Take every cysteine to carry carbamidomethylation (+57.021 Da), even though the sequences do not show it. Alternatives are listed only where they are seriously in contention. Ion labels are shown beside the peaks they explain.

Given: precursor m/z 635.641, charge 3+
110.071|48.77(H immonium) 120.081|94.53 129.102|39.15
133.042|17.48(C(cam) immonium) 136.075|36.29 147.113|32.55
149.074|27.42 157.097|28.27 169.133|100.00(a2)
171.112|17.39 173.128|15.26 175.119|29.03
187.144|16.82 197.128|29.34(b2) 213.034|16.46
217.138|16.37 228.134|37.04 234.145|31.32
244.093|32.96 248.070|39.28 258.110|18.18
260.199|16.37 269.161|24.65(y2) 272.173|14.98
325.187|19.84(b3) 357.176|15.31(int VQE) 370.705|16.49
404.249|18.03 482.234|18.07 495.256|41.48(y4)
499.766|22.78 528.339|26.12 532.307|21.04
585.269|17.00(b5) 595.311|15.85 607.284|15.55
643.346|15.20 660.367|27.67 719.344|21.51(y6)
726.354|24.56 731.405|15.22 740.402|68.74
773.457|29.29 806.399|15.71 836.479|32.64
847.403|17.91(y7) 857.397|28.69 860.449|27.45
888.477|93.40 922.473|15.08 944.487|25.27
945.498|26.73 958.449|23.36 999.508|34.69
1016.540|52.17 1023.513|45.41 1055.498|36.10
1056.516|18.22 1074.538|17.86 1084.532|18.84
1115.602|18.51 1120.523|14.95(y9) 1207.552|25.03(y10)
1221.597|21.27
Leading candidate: PVQEMLSCLQSHPEHI [98%]
Modifications: only the fixed ones | Explained intensity: 21% | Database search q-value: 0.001 | Order taken from the database: P1-V2, E4-M5, C8-L9, S11-H12, P13-E14, H15-I16

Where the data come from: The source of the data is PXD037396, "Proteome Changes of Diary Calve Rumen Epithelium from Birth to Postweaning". Species sampled: Bos taurus. Recorded for this sample: strain: Holstein; material: rumen epithelium. Proteins were digested with trypsin. Acquisition: HCD on Q Exactive HF.